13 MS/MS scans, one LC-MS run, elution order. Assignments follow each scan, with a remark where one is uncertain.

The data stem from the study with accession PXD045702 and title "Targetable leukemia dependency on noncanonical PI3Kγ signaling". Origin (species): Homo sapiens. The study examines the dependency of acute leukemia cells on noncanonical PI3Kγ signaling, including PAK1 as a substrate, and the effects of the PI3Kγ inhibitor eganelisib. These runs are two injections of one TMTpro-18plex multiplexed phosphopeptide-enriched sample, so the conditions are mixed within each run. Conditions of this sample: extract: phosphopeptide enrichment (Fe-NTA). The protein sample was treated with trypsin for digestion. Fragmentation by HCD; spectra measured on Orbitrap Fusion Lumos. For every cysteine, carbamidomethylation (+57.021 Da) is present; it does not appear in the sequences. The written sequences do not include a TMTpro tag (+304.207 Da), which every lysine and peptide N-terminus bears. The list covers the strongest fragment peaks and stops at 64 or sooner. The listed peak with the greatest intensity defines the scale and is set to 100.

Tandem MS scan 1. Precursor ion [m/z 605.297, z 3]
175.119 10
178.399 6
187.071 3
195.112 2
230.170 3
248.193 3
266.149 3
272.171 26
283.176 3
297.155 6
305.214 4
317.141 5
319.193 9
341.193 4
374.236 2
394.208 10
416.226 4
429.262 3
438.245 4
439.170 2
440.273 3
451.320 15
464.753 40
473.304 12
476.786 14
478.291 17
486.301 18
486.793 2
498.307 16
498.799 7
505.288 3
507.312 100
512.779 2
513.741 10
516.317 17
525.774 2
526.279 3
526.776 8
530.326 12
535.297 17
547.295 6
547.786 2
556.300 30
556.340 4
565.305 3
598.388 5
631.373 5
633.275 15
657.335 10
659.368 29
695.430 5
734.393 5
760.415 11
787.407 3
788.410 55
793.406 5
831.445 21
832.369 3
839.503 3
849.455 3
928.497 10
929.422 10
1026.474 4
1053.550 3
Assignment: PAGEEPPAQPPS(+79.97)PR
Confidence in the match: confident
Matched intensity: 51% | Taxon: Homo sapiens | Order not fixed by the main ion series: P1-A2
Labelled peaks: y(1) = 175.119 | internal GE = 187.071 | internal PP = 195.112 | internal PPA = 266.149 | y(2) = 272.171 | internal PAQ = 297.155 | intact tag = 305.214 | y(5)++ = 317.141 | y(3)-H3PO4 = 341.193 | internal PPAQ = 394.208 | y(8)-H3PO4++ = 416.226 | y(4)-H3PO4 = 438.245 | y(3) = 439.170 | y(9)-H3PO4++ = 464.753 | b(2) = 473.304 | y(9)++ = 513.741 | b(3) = 530.326 | y(5)-H3PO4 = 535.297 | a(4) = 631.373 | y(5) = 633.275 | b(4) = 659.368 | y(7)-H3PO4 = 734.393 | a(5) = 760.415 | b(5) = 788.410 | y(8)-H3PO4 = 831.445 | y(7) = 832.369 | y(9)-H3PO4 = 928.497 | y(8) = 929.422 | y(9) = 1026.474 | b(8) = 1053.550

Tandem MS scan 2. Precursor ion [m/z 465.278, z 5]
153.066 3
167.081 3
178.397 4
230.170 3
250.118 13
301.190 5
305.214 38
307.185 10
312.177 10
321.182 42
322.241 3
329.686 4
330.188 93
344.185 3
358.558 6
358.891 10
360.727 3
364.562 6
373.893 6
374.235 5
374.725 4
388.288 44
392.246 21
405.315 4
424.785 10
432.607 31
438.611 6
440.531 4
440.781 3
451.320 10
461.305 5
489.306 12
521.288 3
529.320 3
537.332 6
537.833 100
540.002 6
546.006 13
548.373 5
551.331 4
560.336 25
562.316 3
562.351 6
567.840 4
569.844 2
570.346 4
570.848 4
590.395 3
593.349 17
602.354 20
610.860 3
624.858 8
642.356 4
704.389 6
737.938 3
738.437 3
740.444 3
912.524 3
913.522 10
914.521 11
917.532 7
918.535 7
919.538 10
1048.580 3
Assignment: SES(-18.01)PKEPEQLRK
Confidence in the match: probable
Matched intensity: 41% | Order not fixed by the main ion series: S3-P4, Q9-R11
Labelled peaks: intact tag = 305.214 | y(6)+++ = 358.891 | b(1) = 392.246 | y(4)++ = 424.785 | y(1) = 451.320 | y(5)++ = 489.306 | b(2) = 521.288 | y(6)-NH3++ = 529.320 | y(6)++ = 537.833 | y(8)+++ = 546.006 | b(5)-H2O++ = 551.331 | b(5)++ = 560.336 | a(3) = 562.316 | y(2)-NH3 = 590.395 | y(7)-H2O++ = 593.349 | y(7)++ = 602.354 | b(6)++ = 624.858

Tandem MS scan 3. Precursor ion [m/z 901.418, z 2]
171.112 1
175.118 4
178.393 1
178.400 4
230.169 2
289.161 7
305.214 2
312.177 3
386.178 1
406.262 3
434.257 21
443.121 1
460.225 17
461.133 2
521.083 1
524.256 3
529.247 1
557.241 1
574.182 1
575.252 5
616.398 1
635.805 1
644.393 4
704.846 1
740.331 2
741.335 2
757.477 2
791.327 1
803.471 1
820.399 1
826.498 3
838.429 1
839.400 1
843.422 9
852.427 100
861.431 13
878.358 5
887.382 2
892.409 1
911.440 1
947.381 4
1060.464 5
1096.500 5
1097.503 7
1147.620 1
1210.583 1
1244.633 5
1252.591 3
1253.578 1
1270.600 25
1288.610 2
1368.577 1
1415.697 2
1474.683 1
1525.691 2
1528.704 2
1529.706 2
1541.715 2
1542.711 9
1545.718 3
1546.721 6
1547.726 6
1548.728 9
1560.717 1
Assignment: EPLLS(+79.97)SSEN(+0.98)GNGGR
Confidence in the match: likely
Labelled peaks: y(1) = 175.118 | y(3) = 289.161 | intact tag = 305.214 | y(4)-NH3 = 386.178 | a(1) = 406.262 | b(1) = 434.257 | y(5) = 460.225 | y(6) = 575.252 | a(3) = 616.398 | y(13)-H3PO4++ = 635.805 | b(3) = 644.393 | b(4) = 757.477 | y(8) = 791.327 | b(5)-H3PO4 = 826.498 | p-H3PO4++ = 852.427 | y(9) = 878.358 | p-H2O++ = 892.409 | y(10)-H3PO4 = 947.381 | y(11)-H3PO4 = 1060.464 | b(9)-H3PO4 = 1244.633 | y(13)-H3PO4 = 1270.600 | y(13) = 1368.577 | b(11)-H3PO4 = 1415.697

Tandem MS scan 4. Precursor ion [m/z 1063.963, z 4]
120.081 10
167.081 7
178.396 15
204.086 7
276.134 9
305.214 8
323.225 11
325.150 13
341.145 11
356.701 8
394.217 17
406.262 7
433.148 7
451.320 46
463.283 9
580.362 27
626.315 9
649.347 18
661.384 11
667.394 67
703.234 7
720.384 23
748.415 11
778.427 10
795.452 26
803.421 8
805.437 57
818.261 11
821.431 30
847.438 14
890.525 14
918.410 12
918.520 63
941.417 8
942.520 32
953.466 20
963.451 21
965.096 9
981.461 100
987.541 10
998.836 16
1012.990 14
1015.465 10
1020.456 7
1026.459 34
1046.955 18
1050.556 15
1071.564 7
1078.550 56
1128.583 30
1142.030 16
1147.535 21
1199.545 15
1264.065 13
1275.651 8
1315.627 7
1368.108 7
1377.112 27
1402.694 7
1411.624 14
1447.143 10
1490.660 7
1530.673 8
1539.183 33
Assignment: SQEATCPS(+79.97)PASSGASQETPNECSDDFGEFQSEK
Confidence in the match: probable
Matched intensity: 48% | Taxon: Homo sapiens | Order not fixed by the main ion series: S1-E3, P7-T18, P19-N20, E21-D25
Labelled peaks: Imm-F = 120.081 | internal FQ = 276.134 | intact tag = 305.214 | internal PNE = 341.145 | internal PS(+79.97)PA = 433.148 | y(1) = 451.320 | y(2) = 580.362 | b(3) = 649.347 | y(3) = 667.394 | internal PNECSD = 703.234 | b(4) = 720.384 | y(4)-NH3 = 778.427 | y(4) = 795.452 | b(5)-H2O = 803.421 | b(5) = 821.431 | y(13)++ = 941.417 | y(5) = 942.520 | a(6) = 953.466 | b(6)-H2O = 963.451 | b(6) = 981.461 | y(15)++ = 1046.955 | y(6) = 1071.564 | y(7) = 1128.583 | b(8)-H3PO4 = 1147.535 | y(8) = 1275.651 | b(10)-H3PO4 = 1315.627

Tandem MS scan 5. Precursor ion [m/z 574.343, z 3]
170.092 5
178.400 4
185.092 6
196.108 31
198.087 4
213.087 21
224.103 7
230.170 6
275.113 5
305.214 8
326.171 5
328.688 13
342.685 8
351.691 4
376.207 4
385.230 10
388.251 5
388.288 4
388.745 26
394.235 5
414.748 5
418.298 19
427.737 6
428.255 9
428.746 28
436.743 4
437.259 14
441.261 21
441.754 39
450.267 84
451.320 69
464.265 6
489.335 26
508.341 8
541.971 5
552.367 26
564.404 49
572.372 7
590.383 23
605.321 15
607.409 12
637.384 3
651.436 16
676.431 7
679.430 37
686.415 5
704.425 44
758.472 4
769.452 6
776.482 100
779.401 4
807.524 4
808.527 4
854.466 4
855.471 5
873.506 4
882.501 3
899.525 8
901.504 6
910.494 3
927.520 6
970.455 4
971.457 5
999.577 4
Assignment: no confident match

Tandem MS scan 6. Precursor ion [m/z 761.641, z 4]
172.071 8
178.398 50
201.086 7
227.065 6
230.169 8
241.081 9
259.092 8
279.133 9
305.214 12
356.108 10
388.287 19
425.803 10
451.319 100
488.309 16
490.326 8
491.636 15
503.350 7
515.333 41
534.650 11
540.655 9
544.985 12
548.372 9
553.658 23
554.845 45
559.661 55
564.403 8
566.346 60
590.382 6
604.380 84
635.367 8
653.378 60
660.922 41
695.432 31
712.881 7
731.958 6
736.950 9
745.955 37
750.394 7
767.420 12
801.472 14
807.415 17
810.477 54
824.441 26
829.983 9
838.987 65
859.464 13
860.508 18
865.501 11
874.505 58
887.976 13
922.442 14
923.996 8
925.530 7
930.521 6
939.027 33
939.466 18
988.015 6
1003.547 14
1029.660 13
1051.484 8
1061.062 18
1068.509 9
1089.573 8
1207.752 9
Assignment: KLEEVLST(+79.97)EGAEEN(+0.98)GNSDK picked at isotope +1
Confidence in the match: probable
Matched intensity: 69% | Taxon: Homo sapiens | Order not fixed by the main ion series: K1-L2, S7-E9, A11-E12
Labelled peaks: internal GN = 172.071 | internal AE = 201.086 | internal EE-H2O = 241.081 | internal EE = 259.092 | intact tag = 305.214 | b(2)++ = 425.803 | y(1) = 451.319 | b(3)++ = 490.326 | b(4)++ = 554.845 | y(2) = 566.346 | b(5)++ = 604.380 | y(3)-H2O = 635.367 | y(3) = 653.378 | b(6)++ = 660.922 | b(7)-H2O++ = 695.432 | b(8)-H3PO4++ = 745.955 | y(4)-NH3 = 750.394 | y(4) = 767.420 | y(5)-NH3 = 807.415 | b(9)-H3PO4++ = 810.477 | y(5) = 824.441 | b(10)-H3PO4++ = 838.987 | b(9)++ = 859.464 | b(11)-H3PO4++ = 874.505 | b(10)++ = 887.976 | y(6)-NH3 = 922.442 | b(12)-H3PO4++ = 939.027 | y(6) = 939.466 | b(12)++ = 988.015 | b(13)-H3PO4++ = 1003.547 | y(7)-NH3 = 1051.484 | b(14)-H3PO4++ = 1061.062 | y(7) = 1068.509 | b(15)-H3PO4++ = 1089.573 | b(5) = 1207.752

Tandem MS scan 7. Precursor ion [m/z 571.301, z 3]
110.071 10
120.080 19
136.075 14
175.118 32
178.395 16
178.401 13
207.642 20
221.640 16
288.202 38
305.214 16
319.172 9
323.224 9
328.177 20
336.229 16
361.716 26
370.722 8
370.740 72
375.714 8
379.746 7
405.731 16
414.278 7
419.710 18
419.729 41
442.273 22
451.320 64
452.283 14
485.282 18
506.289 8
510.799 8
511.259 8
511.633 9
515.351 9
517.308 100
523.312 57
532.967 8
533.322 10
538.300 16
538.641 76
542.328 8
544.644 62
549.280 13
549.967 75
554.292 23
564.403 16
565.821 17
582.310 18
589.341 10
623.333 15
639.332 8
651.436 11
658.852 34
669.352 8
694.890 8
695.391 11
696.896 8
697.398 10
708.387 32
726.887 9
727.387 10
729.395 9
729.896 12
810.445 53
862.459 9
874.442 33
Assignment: PLRS(+79.97)PLDNM(+15.99)IR
Confidence in the match: confident
Matched intensity: 38% | Taxon: Homo sapiens | Order not fixed by the main ion series: P1-L2, P5-D7
Labelled peaks: y(1) = 175.118 | y(2) = 288.202 | intact tag = 305.214 | b(3)++ = 336.229 | b(4)-H3PO4++ = 370.740 | b(4)++ = 419.729 | y(4)-CH4SO = 485.282 | b(2) = 515.351 | b(7)-H3PO4++ = 533.322 | p-H3PO4+++ = 538.641 | y(4) = 549.280 | p-CH4SO+++ = 549.967 | b(7)++ = 582.310 | b(8)++ = 639.332 | y(7)-CH4SO = 810.445 | y(7) = 874.442

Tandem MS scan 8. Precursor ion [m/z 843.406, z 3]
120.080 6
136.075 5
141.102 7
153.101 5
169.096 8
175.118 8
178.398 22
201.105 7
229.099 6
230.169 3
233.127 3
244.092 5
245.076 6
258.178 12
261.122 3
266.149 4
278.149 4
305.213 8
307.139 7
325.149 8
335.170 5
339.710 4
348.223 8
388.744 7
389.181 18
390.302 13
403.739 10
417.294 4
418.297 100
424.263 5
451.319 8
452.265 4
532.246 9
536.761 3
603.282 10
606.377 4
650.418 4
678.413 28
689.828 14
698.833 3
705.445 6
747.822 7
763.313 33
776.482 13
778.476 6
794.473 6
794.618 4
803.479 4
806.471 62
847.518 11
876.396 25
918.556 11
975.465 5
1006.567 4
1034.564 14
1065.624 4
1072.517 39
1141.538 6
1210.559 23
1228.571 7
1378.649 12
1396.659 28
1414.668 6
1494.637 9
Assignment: IPYQPMPASS(+79.97)PVICAGGQDR
Confidence in the match: probable
Close rivals: IPYQPMPAS(+79.97)SPVICAGGQDR (unlikely)
Too few site-determining ions to place the modification firmly.
Matched intensity: 66% | Taxon: Homo sapiens | Cleavage: one end was not made by the enzyme | Order not fixed by the main ion series: P2-Y3, P5-M6, P7-S10, G16-D19
Labelled peaks for the first candidate: Imm-Y = 136.075 | internal PA-CO = 141.102 | internal PA = 169.096 | y(1) = 175.118 | internal PM-CO = 201.105 | internal PM = 229.099 | internal PY-CO = 233.127 | internal QD = 244.092 | internal PY = 261.122 | intact tag = 305.213 | internal PYQ = 389.181 | a(1) = 390.302 | b(1) = 418.297 | y(5) = 532.246 | y(10)++ = 536.761 | y(6) = 603.282 | a(3) = 650.418 | b(3) = 678.413 | y(14)-H3PO4++ = 698.833 | y(14)++ = 747.822 | y(7) = 763.313 | a(4) = 778.476 | b(4) = 806.471 | y(8) = 876.396 | y(9) = 975.465 | a(6) = 1006.567 | b(6) = 1034.564 | y(10) = 1072.517 | y(11)-H3PO4 = 1141.538 | y(12)-H3PO4 = 1228.571 | y(14)-H3PO4 = 1396.659 | y(14) = 1494.637

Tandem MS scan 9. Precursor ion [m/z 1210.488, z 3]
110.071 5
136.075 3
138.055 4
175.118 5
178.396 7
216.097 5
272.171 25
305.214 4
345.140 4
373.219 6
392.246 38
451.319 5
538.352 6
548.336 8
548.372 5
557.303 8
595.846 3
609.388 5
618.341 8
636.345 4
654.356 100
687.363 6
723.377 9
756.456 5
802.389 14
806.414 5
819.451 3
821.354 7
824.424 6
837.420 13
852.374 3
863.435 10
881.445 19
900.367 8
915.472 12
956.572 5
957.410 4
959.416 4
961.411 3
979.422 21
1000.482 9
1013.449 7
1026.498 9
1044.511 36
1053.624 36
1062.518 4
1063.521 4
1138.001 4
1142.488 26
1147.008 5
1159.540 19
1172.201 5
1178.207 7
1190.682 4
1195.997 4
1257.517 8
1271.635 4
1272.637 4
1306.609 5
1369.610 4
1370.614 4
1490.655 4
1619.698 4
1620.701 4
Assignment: SPES(+79.97)DLEDFS(+79.97)DETNTENLYGTS(+79.97)PPSTPR
Confidence in the match: possible
Close rivals: SPES(+79.97)DLEDFSDET(+79.97)NTENLYGTS(+79.97)PPSTPR (unlikely); SPES(+79.97)DLEDFSDETNT(+79.97)ENLYGTS(+79.97)PPSTPR (unlikely)
Too few site-determining ions to place the modification firmly.
Taxon: Homo sapiens
Labelled peaks for the first candidate: Imm-Y = 136.075 | y(1) = 175.118 | internal TN = 216.097 | y(2) = 272.171 | intact tag = 305.214 | internal ETN = 345.140 | y(3) = 373.219 | b(1) = 392.246 | y(5) = 557.303 | b(3) = 618.341 | y(6)-H2O = 636.345 | y(6) = 654.356 | b(4)-H3PO4 = 687.363 | y(7)-H3PO4 = 723.377 | b(5)-H3PO4 = 802.389 | y(7) = 821.354 | y(8)-H3PO4 = 824.424 | y(9)-H3PO4 = 881.445 | b(5) = 900.367 | b(6)-H3PO4 = 915.472 | y(9)-H2O = 961.411 | y(9) = 979.422 | b(6) = 1013.449 | b(7)-H3PO4 = 1044.511 | b(7) = 1142.488 | b(8)-H3PO4 = 1159.540 | b(8) = 1257.517 | y(12)-H3PO4 = 1271.635 | y(12)-H3PO4 isotope = 1272.637 | b(9)-H3PO4 = 1306.609 | y(12) = 1369.610 | y(12) isotope = 1370.614

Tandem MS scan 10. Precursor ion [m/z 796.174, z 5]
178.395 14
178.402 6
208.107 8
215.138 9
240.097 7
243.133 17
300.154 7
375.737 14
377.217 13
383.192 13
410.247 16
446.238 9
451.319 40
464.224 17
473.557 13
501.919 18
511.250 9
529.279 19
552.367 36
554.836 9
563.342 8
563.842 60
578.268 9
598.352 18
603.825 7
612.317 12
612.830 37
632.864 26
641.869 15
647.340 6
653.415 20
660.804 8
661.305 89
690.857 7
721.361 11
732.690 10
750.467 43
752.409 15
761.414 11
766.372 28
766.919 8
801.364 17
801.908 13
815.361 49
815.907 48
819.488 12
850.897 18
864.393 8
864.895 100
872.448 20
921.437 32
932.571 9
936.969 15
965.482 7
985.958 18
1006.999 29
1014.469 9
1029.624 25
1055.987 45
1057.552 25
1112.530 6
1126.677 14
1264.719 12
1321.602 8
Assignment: CQQPRT(+79.97)PS(+79.97)PLVLEGTIEQSS(+79.97)PPLS(+79.97)PTTK
Confidence in the match: likely
Close rivals: CQQPRT(+79.97)PS(+79.97)PLVLEGT(+79.97)IEQSSPPLS(+79.97)PTTK (unlikely)
Too few site-determining ions to place the modification firmly.
Taxon: Homo sapiens
Labelled peaks for the first candidate: internal TI = 215.138 | internal LE = 243.133 | internal LEG = 300.154 | y(4)++ = 375.737 | y(5)-H3PO4++ = 410.247 | y(1) = 451.319 | b(6)-H3PO4++ = 529.279 | y(2) = 552.367 | y(8)-H3PO4++ = 563.842 | b(6)++ = 578.268 | y(8)-H2O++ = 603.825 | y(8)++ = 612.830 | y(9)-H3PO4++ = 647.340 | y(3) = 653.415 | b(8)-H3PO4++ = 661.305 | y(10)-H3PO4++ = 690.857 | b(3) = 721.361 | y(4) = 750.467 | b(10)-H3PO4++ = 766.372 | b(10)++ = 815.361 | b(11)-H3PO4++ = 815.907 | y(5)-H3PO4 = 819.488 | b(11)++ = 864.895 | b(12)-H3PO4++ = 872.448 | b(12)++ = 921.437 | y(6)-H3PO4 = 932.571 | b(13)-H3PO4++ = 936.969 | b(14)-H3PO4++ = 965.482 | b(13)++ = 985.958 | b(14)++ = 1014.469 | y(7)-H3PO4 = 1029.624 | b(15)-H2O++ = 1055.987 | b(6)-H3PO4 = 1057.552 | b(16)-H2O++ = 1112.530 | y(8)-H3PO4 = 1126.677 | b(8)-H3PO4 = 1321.602

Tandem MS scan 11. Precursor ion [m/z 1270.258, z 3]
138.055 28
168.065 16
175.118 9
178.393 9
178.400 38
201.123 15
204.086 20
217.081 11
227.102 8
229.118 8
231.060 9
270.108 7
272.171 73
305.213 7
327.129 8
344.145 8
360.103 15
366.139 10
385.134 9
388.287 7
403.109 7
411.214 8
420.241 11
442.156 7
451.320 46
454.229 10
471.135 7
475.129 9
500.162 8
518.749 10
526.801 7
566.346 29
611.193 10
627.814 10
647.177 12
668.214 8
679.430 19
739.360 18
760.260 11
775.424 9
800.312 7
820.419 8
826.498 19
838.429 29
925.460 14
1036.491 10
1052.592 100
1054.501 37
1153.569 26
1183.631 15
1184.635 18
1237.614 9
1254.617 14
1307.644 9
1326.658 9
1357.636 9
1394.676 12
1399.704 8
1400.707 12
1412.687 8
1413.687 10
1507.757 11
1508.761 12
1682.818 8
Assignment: DSMTVSEVTASISS(+79.97)PSEEDASEMPEFLDK picked at isotope +2
Confidence in the match: possible
Close rivals: DSMTVSEVTASISSPS(+79.97)EEDASEMPEFLDK picked at isotope +2 (unlikely); DSMTVSEVTASIS(+79.97)SPSEEDASEMPEFLDK picked at isotope +2 (unlikely)
Too few site-determining ions to place the modification firmly.
Taxon: Homo sapiens
Labelled peaks for the first candidate: internal TV = 201.123 | internal SE = 217.081 | internal PE = 227.102 | internal EV = 229.118 | intact tag = 305.213 | b(1) = 420.241 | y(1) = 451.320 | y(6)++ = 526.801 | y(2) = 566.346 | y(3) = 679.430 | b(4) = 739.360 | b(5)-H2O = 820.419 | y(4) = 826.498 | b(5) = 838.429 | b(6) = 925.460 | b(7)-H2O = 1036.491 | y(6) = 1052.592 | b(7) = 1054.501 | b(8) = 1153.569 | y(7) = 1183.631 | y(7) isotope = 1184.635 | b(9) = 1254.617 | b(10)-H2O = 1307.644 | b(11)-H2O = 1394.676 | y(9) = 1399.704 | y(9) isotope = 1400.707 | b(11) = 1412.687 | b(11) isotope = 1413.687 | b(12)-H2O = 1507.757 | b(12)-H2O isotope = 1508.761

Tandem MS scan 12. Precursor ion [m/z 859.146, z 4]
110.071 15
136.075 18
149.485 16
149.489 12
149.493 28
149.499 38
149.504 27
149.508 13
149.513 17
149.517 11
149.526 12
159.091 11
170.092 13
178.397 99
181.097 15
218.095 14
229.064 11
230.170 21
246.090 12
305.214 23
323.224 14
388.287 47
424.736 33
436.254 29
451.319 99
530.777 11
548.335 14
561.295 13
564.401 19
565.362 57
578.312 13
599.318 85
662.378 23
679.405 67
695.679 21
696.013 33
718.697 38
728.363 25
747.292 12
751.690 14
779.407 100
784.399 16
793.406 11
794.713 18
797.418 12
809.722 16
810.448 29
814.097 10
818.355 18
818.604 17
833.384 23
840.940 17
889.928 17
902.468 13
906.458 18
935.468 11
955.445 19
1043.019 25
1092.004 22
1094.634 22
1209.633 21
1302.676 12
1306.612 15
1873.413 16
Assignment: MYPTPPS(+79.97)LEQHIMGFS(+79.97)PMNMNNK picked at isotope +1
Confidence in the match: probable
Close rivals: MYPT(+79.97)PPSLEQHIMGFS(+79.97)PMNMNNK picked at isotope +1 (unlikely)
Too few site-determining ions to place the modification firmly.
Matched intensity: 47% | Taxon: Homo sapiens | Order not fixed by the main ion series: P3-T4, P5-H11, G14-N19
Labelled peaks for the first candidate: Imm-H = 110.071 | Imm-Y = 136.075 | internal MN-CO = 218.095 | internal MN = 246.090 | intact tag = 305.214 | b(1) = 436.254 | y(1) = 451.319 | y(2)-NH3 = 548.335 | y(2) = 565.362 | b(2) = 599.318 | y(3)-NH3 = 662.378 | y(3) = 679.405 | b(4)-H2O = 779.407 | b(11)-H3PO4++ = 784.399 | b(4) = 797.418 | y(4) = 810.448 | b(11)++ = 833.384 | b(12)-H3PO4++ = 840.940 | b(12)++ = 889.928 | b(13)-H3PO4++ = 906.458 | b(13)++ = 955.445 | b(16)-H3PO4++ = 1092.004 | b(9)-H3PO4 = 1302.676

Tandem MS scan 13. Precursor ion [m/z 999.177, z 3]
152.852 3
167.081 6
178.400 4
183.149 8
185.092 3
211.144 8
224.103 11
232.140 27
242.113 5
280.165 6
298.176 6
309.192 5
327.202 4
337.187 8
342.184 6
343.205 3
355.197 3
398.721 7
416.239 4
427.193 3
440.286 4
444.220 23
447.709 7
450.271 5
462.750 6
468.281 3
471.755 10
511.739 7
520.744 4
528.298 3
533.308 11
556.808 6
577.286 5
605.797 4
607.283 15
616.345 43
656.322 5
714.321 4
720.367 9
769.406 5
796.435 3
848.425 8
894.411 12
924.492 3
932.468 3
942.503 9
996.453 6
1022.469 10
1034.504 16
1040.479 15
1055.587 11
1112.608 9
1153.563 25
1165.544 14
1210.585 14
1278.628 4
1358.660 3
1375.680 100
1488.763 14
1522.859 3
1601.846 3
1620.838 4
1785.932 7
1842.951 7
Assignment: PMT(+79.97)PTQIGPSLLPIMWQLYPDGR
Confidence in the match: confident
Matched intensity: 81% | Taxon: Homo sapiens | Order not fixed by the main ion series: P1-M2, P4-Q6, P9-S10, P20-D21, G22-R23
Labelled peaks: internal PS-H2O = 167.081 | internal LP-CO = 183.149 | internal PS = 185.092 | internal LP = 211.144 | internal GPS-H2O = 224.103 | y(2) = 232.140 | internal GPS = 242.113 | internal PSL-H2O = 280.165 | internal PSL = 298.176 | internal PIM = 342.184 | internal IGPS = 355.197 | y(4)-NH3 = 427.193 | y(4) = 444.220 | b(2) = 533.308 | y(5) = 607.283 | b(3)-H3PO4 = 616.345 | internal PIMWQ = 656.322 | b(3) = 714.321 | y(6) = 720.367 | internal PIMWQL = 769.406 | y(7) = 848.425 | b(5)-H2O = 894.411 | b(6)-H3PO4 = 942.503 | b(6)-H2O = 1022.469 | y(8) = 1034.504 | b(6) = 1040.479 | b(7)-H3PO4 = 1055.587 | b(8)-H3PO4 = 1112.608 | b(7) = 1153.563 | y(9) = 1165.544 | b(8) = 1210.585 | y(10) = 1278.628 | y(11)-NH3 = 1358.660 | y(11) = 1375.680 | y(12) = 1488.763 | b(12)-H3PO4 = 1522.859 | y(13) = 1601.846 | b(12) = 1620.838 | y(15) = 1785.932 | y(16) = 1842.951